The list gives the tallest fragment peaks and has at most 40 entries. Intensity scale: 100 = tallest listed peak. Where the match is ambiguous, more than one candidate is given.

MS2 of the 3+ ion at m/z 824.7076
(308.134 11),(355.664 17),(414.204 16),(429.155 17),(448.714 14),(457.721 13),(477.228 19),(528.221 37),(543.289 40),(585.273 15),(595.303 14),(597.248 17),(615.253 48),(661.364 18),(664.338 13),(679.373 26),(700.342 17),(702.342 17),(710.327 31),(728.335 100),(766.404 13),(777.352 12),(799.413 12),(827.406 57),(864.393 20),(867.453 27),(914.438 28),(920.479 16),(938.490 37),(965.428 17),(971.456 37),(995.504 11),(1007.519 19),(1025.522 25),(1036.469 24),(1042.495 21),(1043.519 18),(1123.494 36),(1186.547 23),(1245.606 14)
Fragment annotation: 777.352 = y6; 965.428 = y8 +TS; 1036.469 = y9 +A; 1123.494 = y10 +S; 429.155 = b4; 528.221 = b5 +V; 615.253 = b6 +S; 308.134 = b6++; 728.335 = b7 +L; 827.406 = b8 +V; 414.204 = b8++; 914.438 = b9 +S; 457.721 = b9++; 971.456 = b10 +G; 1042.495 = b11 +A; 1186.547 = b13 +SG; 679.373 = y6-H3PO4; 766.404 = y7-H3PO4; 867.453 = y8-H3PO4; 938.490 = y9-H3PO4; 1025.522 = y10-H3PO4; 1245.606 = y12-H3PO4; 702.342 = y14-H3PO4++; 597.248 = b6-H2O; 664.338 = b7-CH4SO; 710.327 = b7-H2O; 355.664 = b7-H2O++; 448.714 = b9-H2O++; 477.228 = b10-H2O++; 700.342 = a7; 799.413 = a8
Proposed sequence: HGSM[+15.9949]VSLVSGASGYSATSTSS[+79.9663]FKK [45%] or HGSM[+15.9949]VSLVSGASGYSATSTS[+79.9663]SFKK [40%] or HGSM[+15.9949]VSLVSGASGYSATST[+79.9663]SSFKK [10%]

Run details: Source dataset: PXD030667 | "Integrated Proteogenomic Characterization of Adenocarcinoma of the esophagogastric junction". Organism of origin: Homo sapiens. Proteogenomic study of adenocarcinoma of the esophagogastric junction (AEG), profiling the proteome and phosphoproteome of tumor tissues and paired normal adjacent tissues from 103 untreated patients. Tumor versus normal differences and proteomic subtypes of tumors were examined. Digestion enzyme: trypsin. Acquisition was done on autoflex.